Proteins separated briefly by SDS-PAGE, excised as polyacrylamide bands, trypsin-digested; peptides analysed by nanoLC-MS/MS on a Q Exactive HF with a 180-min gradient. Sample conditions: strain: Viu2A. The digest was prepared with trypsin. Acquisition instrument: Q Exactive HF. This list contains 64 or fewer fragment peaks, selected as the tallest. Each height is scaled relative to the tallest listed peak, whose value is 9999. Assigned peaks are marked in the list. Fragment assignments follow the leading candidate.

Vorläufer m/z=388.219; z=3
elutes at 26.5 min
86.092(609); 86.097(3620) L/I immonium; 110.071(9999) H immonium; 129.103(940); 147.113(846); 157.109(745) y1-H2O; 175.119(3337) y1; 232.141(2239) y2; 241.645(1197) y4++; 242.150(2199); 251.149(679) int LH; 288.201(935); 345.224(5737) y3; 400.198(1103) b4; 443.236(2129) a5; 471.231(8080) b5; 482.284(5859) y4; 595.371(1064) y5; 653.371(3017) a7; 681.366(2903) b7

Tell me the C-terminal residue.
Arginine [R].

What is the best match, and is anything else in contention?
RGEGAPLHIGR (99%)

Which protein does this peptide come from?
Uncharacterized protein (PWF71_04725, A0AAJ6ASC7, Microbacterium maritypicum), residues 60 to 70 (other genes whose proteins hold it: 2).

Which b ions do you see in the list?
b4, b5 and b7.

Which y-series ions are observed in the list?
y1, y2, y3, y4 and y5.